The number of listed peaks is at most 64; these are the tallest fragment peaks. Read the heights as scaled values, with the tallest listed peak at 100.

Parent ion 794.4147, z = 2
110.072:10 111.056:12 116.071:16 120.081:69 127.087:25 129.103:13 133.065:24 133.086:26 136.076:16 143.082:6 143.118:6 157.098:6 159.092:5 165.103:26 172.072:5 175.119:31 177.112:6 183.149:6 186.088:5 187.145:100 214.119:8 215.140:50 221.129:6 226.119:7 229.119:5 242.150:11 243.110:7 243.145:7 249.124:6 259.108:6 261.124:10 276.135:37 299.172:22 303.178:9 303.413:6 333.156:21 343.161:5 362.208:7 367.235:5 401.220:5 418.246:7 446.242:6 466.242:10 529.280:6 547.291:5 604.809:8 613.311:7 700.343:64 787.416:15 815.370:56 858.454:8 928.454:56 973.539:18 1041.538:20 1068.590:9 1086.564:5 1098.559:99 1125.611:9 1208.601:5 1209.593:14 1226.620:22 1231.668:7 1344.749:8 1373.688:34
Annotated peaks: 175.119 (y1+ +R), 303.178 (y2+ +Q), 466.242 (y3+ +Y), 613.311 (y4+ +F), 700.343 (y5+ +S), 815.370 (y6+ +D), 928.454 (y7+ +I), 1041.538 (y8+ +L), 1098.559 (y9+ +G), 1226.620 (y10+ +Q), 1373.688 (y11+ +F), 215.140 (b2+ +TI), 362.208 (b3+ +F), 547.291 (b5+ +QG), 1208.601 (y10-H2O+), 1209.593 (y10-NH3+), 604.809 (y10-H2O++), 529.280 (b5-H2O+), 187.145 (a2+), 186.088 (int QG), 229.119 (int ID), 276.135 (int FQ), 299.172 (int QGL), 333.156 (int FQG), 446.242 (int IFQG), 120.081 (imm. F), 136.076 (imm. Y)
Candidates:
  TIFQGLIDSFYQR, 99%
Calculated monoisotopic mass: 1586.8093 Da | Error: +3.5 ppm | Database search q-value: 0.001 | Source protein: Putative Signal peptide peptidase SppA (NITINOP_2880, A0A0S4KTS5) | Order taken from the database: T1-I2

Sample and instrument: This sample is of Candidatus Nitrospira inopinata origin. The proteins underwent trypsin digestion. Spectra were recorded on Q Exactive HF using HCD fragmentation.